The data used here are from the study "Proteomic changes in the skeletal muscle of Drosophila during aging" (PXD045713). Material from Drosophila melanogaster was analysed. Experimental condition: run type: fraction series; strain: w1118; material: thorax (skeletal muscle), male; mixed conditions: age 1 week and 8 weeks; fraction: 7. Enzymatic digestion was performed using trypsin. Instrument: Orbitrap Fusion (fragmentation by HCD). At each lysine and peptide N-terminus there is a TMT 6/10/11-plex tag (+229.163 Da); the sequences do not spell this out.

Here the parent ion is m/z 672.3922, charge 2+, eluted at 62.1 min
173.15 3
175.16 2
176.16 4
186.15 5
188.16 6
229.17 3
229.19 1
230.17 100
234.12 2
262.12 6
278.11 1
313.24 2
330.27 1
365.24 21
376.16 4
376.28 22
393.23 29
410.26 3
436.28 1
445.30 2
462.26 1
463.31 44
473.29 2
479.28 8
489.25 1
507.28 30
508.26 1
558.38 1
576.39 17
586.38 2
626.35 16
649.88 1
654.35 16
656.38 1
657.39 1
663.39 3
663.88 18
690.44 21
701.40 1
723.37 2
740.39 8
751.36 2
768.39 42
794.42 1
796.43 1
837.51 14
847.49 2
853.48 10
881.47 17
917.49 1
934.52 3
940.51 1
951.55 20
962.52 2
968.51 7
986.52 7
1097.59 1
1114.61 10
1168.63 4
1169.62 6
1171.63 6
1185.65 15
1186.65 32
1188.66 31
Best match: YNFNISK
Posterior probability: 99%
Molecular formula: C57[13C]8H100N12[15N]2O16
Explained intensity: 74%
Bonds covered: 6 of 6
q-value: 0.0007
Precursor neutral mass: 1342.770 Da
Order not fixed by the main ion series: none
Peak identities:
mz,ion
376.28,y_1
463.31,y_2
576.39,y_3
690.44,y_4
837.51,y_5
951.55,y_6
393.23,b_1
507.28,b_2
654.35,b_3
768.39,b_4
881.47,b_5
968.51,b_6
445.30,y_2-H2O
558.38,y_3-H2O
934.52,y_6-NH3
751.36,b_4-NH3
365.24,a_1
479.28,a_2
626.35,a_3
740.39,a_4
853.48,a_5
940.51,a_6
663.39,p-H2O++
663.88,p-NH3++
234.12,internal NF-CO
262.12,internal NF
376.16,internal NFN
489.25,internal NFNI
230.17,whole tag